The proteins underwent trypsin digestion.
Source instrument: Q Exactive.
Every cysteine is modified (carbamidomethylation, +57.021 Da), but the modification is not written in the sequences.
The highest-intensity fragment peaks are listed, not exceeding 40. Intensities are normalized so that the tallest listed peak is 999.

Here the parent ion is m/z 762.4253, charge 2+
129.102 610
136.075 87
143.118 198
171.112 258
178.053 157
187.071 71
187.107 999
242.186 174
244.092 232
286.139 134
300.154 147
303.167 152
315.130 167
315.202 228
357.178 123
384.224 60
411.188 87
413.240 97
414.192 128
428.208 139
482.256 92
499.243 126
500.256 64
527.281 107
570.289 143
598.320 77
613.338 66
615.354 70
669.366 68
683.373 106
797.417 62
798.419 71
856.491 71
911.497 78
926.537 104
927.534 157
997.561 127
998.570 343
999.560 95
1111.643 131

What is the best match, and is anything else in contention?
VADQLAAQLGELKPA (prob. 0.99)

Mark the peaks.
a2 = 143.118 | b2 = 171.112 | y2 = 187.107 | b3 = 286.139 | int(LGE) = 300.154 | int(ADQ) = 315.130 | y3 = 315.202 | int(DQL) = 357.178 | int(QLAA) = 384.224 | int(LGEL) = 413.240 | b4 = 414.192 | b5 = 527.281 | b6 = 598.320 | b7 = 669.366 | b8 = 797.417 | y9 = 926.537 | y10 = 997.561

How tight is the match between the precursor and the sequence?
m/z (calc) = 762.4250; error = +0.4 ppm.

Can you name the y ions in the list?
y2, y3, y9 and y10.

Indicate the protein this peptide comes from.
Metal ABC transporter periplasmic protein (RAM_44635, A0A9R0UDR5), residues 146 to 160.